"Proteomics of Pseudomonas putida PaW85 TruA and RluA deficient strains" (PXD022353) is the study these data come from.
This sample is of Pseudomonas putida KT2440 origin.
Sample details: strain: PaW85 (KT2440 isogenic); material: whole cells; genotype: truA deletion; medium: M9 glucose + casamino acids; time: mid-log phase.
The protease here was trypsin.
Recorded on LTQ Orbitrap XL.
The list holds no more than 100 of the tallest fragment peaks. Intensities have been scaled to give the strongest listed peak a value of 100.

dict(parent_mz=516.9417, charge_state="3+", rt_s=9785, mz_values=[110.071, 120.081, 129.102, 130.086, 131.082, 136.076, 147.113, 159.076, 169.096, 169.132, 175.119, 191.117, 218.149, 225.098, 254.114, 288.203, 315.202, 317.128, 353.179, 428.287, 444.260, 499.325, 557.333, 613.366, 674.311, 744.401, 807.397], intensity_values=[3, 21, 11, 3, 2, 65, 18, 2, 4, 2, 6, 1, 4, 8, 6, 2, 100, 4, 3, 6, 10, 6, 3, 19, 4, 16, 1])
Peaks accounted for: y3 (315.202); immonium Y (136.076); y6 (613.366); y1 (147.113); y7 (744.401); y1-H2O (129.102); y4 (428.287); y5 (499.325); y2 (218.149); int(PA) (169.096); b7-H2O (674.311); int(MNA) (317.128); y1-NH3 (130.086); b2 (159.076); a2 (131.082)
Interpretation: ASYPSSVLMNAIPAK (99%)
Modified residues: none; Mass error: +1.0 ppm; Intensity explained: 80%; Bond coverage: 8 of 14; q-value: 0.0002; Residues whose order the peaks leave open: A1-S2, Y3-L8